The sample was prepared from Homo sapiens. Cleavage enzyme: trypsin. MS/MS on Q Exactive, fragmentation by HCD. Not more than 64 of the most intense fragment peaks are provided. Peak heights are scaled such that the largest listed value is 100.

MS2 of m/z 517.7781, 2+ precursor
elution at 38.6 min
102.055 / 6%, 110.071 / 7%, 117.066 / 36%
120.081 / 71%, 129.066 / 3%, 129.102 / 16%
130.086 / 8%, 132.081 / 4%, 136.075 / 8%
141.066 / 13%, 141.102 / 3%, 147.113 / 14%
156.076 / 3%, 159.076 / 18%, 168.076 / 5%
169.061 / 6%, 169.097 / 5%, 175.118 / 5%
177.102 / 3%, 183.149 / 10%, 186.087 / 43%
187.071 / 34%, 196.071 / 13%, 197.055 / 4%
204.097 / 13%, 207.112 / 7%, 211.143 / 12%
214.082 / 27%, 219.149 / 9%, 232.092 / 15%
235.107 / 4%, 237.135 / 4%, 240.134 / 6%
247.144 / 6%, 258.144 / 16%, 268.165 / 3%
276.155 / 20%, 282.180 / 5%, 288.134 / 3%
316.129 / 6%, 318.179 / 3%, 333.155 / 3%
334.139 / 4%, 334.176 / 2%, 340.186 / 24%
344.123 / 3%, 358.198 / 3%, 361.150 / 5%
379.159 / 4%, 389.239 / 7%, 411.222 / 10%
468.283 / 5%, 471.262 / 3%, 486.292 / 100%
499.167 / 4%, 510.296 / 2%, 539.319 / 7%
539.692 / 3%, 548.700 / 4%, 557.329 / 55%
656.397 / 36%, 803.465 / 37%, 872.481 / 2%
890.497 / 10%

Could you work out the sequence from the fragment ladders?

The neutral mass of the precursor (m/z 517.7781, 2+) is 1033.542 Da.

y ladder from the C-terminus, baseline water + proton = 19.018:
y1 147.113: +128.095 = K
y2 276.155: +129.042 = E
y3 389.239: +113.084 = L/I
y4 486.292: +97.053 = P
y5 557.329: +71.037 = A
y6 656.397: +99.068 = V
y7 803.465: +147.068 = F
y8 890.497: +87.032 = S
Delta (MH+ - last y): 144.05 = S with the terminal +57.02

From a start of one proton (1.007), the b ions read from the N-terminal end:
b2 232.092: +231.085 = possibly A + C(+57.02)
b3 379.159: +147.067 = F

Match: [Carbamidomethyl]-SSFVAPLEK, calculated mass 1033.544 Da. Telling L from I takes more than these masses.

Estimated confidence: 85%
Fragment annotation:
  102.055 imm(E)
  117.066 a1
  120.081 imm(F)
  129.102 y1-H2O
  130.086 y1-NH3
  141.102 internal AP-CO
  147.113 y1
  169.097 internal AP
  183.149 internal PL-CO
  204.097 a2
  207.112 internal SF-CO
  211.143 internal PL
  214.082 b2-H2O
  219.149 internal FV-CO
  232.092 b2
  235.107 internal SF
  247.144 internal FV
  258.144 y2-H2O
  268.165 internal VAP
  276.155 y2
  282.180 internal APL
  318.179 internal FVA
  334.176 internal SFV
  340.186 internal PLE
  361.150 b3-H2O
  379.159 b3
  389.239 y3
  411.222 internal APLE
  468.283 y4-H2O
  486.292 y4
  539.319 y5-H2O
  557.329 y5
  656.397 y6
  803.465 y7
  872.481 y8-H2O
  890.497 y8